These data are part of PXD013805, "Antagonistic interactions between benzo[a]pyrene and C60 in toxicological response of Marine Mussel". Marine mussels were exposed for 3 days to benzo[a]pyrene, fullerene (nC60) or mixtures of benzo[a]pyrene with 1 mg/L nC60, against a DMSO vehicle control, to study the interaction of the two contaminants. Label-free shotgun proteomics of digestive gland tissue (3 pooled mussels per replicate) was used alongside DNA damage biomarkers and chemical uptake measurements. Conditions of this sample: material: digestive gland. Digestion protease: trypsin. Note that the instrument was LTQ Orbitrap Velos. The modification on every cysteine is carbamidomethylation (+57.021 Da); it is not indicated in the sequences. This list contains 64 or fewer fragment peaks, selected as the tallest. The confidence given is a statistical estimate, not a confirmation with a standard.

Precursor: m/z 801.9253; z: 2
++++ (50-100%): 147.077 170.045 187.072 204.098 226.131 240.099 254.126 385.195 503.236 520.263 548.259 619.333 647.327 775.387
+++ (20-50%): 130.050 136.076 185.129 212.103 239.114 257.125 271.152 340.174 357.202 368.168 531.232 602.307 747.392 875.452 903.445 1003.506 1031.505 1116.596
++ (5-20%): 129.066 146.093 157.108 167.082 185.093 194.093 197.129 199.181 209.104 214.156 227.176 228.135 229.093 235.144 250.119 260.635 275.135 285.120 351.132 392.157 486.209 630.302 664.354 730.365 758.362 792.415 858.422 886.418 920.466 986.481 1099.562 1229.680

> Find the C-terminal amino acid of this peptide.
Glutamine, symbol Q.

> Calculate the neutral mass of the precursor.
1601.836 Da. Working: subtract the proton mass 1.00728 from the m/z, then multiply by 2.

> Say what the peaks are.
m/z 129.066: y(1)-H2O
m/z 130.050: y(1)-NH3
m/z 136.076: imm. Y
m/z 147.077: y(1)
m/z 185.129: internal-LA
m/z 187.072: y(2)-NH3
m/z 199.181: internal-LL-CO
m/z 204.098: y(2)
m/z 227.176: internal-LL
m/z 228.135: internal-VQ
m/z 229.093: internal-NN
m/z 254.126: b(2)-NH3
m/z 257.125: y(3)-H2O
m/z 271.152: b(2)
m/z 275.135: y(3)
m/z 357.202: a(3)
m/z 368.168: b(3)-NH3
m/z 385.195: b(3)
m/z 392.157: internal-NNY
m/z 520.263: a(4)
m/z 531.232: b(4)-NH3
m/z 548.259: b(4)
m/z 619.333: a(5)
m/z 630.302: b(5)-NH3
m/z 647.327: b(5)
m/z 747.392: a(6)
m/z 758.362: b(6)-NH3
m/z 775.387: b(6)
m/z 875.452: a(7)
m/z 886.418: b(7)-NH3
m/z 903.445: b(7)
m/z 1003.506: a(8)
m/z 1031.505: b(8)

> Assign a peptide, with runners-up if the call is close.
RNNYVQQQLLAAGQ
Estimated confidence: almost certain, 99%

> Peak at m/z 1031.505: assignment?
m/z 1031.505 is b(8): the first 8 residues (RNNYVQQQ), charge 1+.

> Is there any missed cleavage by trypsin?
1, on the C-terminal side of R1.